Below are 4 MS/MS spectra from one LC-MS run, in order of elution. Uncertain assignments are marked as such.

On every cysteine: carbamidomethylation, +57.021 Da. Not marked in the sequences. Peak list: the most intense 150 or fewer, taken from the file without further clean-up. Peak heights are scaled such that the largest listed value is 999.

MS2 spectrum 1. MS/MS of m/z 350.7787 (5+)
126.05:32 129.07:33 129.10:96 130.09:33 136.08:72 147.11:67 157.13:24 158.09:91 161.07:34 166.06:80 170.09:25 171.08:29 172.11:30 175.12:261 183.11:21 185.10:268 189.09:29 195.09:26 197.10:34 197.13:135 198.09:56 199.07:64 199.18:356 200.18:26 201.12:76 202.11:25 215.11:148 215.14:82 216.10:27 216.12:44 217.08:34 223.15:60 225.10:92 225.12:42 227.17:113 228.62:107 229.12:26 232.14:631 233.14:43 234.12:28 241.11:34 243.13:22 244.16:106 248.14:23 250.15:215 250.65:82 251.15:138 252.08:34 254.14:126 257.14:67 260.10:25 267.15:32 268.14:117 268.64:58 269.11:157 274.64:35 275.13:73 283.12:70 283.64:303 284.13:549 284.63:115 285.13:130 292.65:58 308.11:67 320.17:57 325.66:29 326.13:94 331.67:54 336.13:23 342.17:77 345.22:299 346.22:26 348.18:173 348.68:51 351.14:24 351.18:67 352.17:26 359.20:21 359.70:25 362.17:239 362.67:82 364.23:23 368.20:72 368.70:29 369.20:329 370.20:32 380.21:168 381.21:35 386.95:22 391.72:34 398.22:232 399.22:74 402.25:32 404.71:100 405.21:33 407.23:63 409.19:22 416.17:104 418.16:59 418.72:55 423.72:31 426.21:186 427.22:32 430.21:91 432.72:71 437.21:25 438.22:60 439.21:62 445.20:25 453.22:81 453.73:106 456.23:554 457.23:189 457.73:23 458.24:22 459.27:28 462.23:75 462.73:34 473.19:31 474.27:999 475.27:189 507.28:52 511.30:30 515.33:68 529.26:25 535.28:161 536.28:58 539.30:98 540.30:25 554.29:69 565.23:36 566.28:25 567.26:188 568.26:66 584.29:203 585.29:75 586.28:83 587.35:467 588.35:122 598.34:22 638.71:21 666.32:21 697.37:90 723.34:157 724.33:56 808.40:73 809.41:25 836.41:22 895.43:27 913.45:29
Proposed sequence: GMHFLHLSEIQSHGR picked at isotope +1 (0.99)
Peaks accounted for:
- 175.12: y1
- 232.14: y2
- 369.20: y3
- 185.10: y3^2
- 456.23: y4
- 228.62: y4^2
- 584.29: y5
- 292.65: y5^2
- 697.37: y6
- 913.45: y8
- 326.13: b3
- 473.19: b4
- 586.28: b5
- 723.34: b6
- 362.17: b6^2
- 836.41: b7
- 418.72: b7^2
- 462.23: b8^2
- 158.09: y1-NH3
- 215.11: y2-NH3
- 438.22: y4-H2O
- 566.28: y5-H2O
- 567.26: y5-NH3
- 283.64: y5-H2O^2
- 284.13: y5-NH3^2
- 808.40: y7-H2O
- 895.43: y8-H2O
- 308.11: b3-H2O
- 453.22: b8-H2O^2
- 161.07: a2
- 445.20: a4
- 183.11: LS-H2O internal
- 189.09: SE-CO internal
- 195.09: HG internal
- 197.10: SH-CO internal
- 198.09: QS-H2O internal
- 199.07: SE-H2O internal
- 201.12: LS internal
- 215.14: EI-CO internal
- 216.10: QS internal
- 217.08: SE internal
- 223.15: LH-CO internal
- 225.10: SH internal
- 225.12: EI-H2O internal
- 241.11: MH-CO internal
- 243.13: EI internal
- 251.15: LH internal
- 257.14: HF-CO internal
- 269.11: MH internal
- 285.13: HF internal
- 364.23: LHL internal
- 398.22: HFL internal
- 416.17: MHF internal
- 511.30: FLHL internal
- 529.26: MHFL internal
- 535.28: HFLH internal
- 229.12: y4^2 isotope
- 233.14: y2 isotope
- 284.63: y5-NH3^2 isotope
- 362.67: b6^2 isotope
- 370.20: y3 isotope
- 399.22: HFL internal isotope
- 453.73: b8-H2O^2 isotope
- 457.23: y4 isotope
- 462.73: b8^2 isotope
- 568.26: y5-NH3 isotope
- 585.29: y5 isotope
- 809.41: y7-H2O isotope

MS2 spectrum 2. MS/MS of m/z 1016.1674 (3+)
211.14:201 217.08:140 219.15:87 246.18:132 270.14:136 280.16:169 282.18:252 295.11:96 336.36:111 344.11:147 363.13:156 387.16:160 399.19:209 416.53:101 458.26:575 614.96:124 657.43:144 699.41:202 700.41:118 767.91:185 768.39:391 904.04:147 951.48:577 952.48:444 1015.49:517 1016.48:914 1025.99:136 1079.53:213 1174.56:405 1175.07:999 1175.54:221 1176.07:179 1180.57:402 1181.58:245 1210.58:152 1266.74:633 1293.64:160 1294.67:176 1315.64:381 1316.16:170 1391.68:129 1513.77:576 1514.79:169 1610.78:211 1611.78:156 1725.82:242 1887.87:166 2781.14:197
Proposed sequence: TVSEPIAPSLYYN[Deamidated]TTDLTYENSKPDVK (0.85) / TVSEPIAPSLYYNTTDLTYENSKPDVK picked at isotope +1 (0.05)
Peaks accounted for (best match):
- 246.18: y2
- 458.26: y4
- 1079.53: y9
- 1180.57: y10
- 1293.64: y11
- 1610.78: y14
- 1725.82: y15
- 1175.07: y20^2
- 1210.58: y21^2
- 1315.64: y23^2
- 1391.68: y12-NH3
- 270.14: b3-H2O
- 399.19: b4-H2O
- 282.18: PIA internal
- 1181.58: y10 isotope
- 1611.78: y14 isotope

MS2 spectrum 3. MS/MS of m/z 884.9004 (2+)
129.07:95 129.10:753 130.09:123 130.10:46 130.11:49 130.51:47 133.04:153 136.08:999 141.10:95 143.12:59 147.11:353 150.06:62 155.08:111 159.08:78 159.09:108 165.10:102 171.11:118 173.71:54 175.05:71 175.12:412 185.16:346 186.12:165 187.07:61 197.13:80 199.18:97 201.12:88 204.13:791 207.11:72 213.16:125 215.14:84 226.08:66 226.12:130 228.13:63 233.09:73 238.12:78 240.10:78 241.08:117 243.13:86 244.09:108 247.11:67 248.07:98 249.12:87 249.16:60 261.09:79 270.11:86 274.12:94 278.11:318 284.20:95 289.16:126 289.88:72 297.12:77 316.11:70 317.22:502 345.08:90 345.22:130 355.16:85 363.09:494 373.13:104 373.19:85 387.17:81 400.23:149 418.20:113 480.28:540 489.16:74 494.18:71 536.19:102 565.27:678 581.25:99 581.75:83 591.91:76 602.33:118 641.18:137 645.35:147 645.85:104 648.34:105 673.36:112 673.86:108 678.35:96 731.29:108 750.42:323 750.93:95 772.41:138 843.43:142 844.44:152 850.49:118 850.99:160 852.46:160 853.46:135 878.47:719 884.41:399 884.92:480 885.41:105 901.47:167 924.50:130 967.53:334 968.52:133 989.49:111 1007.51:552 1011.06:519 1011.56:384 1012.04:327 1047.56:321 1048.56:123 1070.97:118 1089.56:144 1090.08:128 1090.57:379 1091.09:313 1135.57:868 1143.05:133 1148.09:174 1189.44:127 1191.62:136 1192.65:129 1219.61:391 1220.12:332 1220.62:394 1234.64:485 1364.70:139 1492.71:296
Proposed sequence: CSDYDKFCLVYLGK picked at isotope +1 (0.90)
Peaks accounted for:
- 147.11: y1
- 204.13: y2
- 317.22: y3
- 480.28: y4
- 852.46: y7
- 248.07: b2
- 363.09: b3
- 641.18: b5
- 129.10: y1-H2O
- 130.09: y1-NH3
- 186.12: y2-H2O
- 345.08: b3-H2O
- 133.04: a1
- 373.19: CLV internal
- 136.08: immonium Y
- 130.11: y1-H2O isotope
- 853.46: y7 isotope

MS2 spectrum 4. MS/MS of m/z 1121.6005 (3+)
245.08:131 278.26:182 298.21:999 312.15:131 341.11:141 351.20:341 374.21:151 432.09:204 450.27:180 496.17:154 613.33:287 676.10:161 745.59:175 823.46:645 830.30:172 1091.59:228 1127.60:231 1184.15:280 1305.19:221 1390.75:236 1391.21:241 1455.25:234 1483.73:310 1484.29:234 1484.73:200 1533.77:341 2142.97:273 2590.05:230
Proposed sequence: ALIVGEGDELLASIDEIRDELSSLPIYVFGK picked at isotope +1 (0.60) / something unlisted (0.40)
Peaks accounted for:
- 351.20: y3
- 450.27: y4
- 613.33: y5
- 823.46: y7
- 298.21: b3
- 374.21: PIY internal

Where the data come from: Source species: Mytilus edulis. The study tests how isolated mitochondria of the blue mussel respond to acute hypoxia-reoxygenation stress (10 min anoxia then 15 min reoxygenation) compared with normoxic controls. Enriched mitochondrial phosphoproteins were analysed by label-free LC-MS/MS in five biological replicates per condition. Recorded for this sample: material: digestive gland mitochondria; extract: phosphoprotein enrichment; treatment: hypoxia-reoxygenation (10 min anoxia, 15 min reoxygenation). For digestion, trypsin was used. Analysis was carried out on Q Exactive.